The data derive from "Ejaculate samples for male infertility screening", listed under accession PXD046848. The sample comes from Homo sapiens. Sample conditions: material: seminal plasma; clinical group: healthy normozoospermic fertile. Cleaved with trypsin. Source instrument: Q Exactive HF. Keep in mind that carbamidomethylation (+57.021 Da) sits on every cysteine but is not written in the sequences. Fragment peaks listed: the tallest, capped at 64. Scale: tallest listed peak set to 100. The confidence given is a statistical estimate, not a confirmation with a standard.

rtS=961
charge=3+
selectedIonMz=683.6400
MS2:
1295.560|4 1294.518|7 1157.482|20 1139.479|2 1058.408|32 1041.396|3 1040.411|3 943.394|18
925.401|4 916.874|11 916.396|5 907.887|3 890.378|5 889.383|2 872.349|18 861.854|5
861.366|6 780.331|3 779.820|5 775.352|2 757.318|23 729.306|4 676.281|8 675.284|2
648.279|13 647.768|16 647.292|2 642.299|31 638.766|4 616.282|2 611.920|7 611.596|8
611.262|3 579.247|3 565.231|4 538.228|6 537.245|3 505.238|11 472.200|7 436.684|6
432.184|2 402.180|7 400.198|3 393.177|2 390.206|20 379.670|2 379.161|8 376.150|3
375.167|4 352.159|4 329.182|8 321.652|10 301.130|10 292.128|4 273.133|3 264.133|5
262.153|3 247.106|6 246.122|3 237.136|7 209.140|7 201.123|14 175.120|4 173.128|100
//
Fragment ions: 173.128: a2; 175.120: y1; 201.123: b2; 209.140: HV-28 internal; 237.136: HV internal; 262.153: y2; 273.133: YH-28 internal; 292.128: QY internal; 301.130: YH internal; 321.652: y5^2+; 329.182: b3; 375.167: QYT-18 internal; 379.161: y6^2+; 390.206: y3; 393.177: QYT internal; 400.198: YHV internal; 402.180: TYH internal; 505.238: y4; 638.766: y11-17^2+; 642.299: y5; 647.292: y11^2+; 757.318: y6; 916.396: y15-17^2+; 1040.411: y9-17; 1139.479: y10-17
Ranked matches:
* SIQYTYHVDANDHDQSR, confident, 99%
Theoretical neutral mass: 2047.8984 Da; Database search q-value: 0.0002; Protein match: Semenogelin-1 (SEMG1, P04279); Species: Homo sapiens; Measured neutral mass: 2047.898 Da; Peptide ends: one end was not made by the enzyme; Residues the ladder does not order: S1-I2, Y4-Y6, H7-N11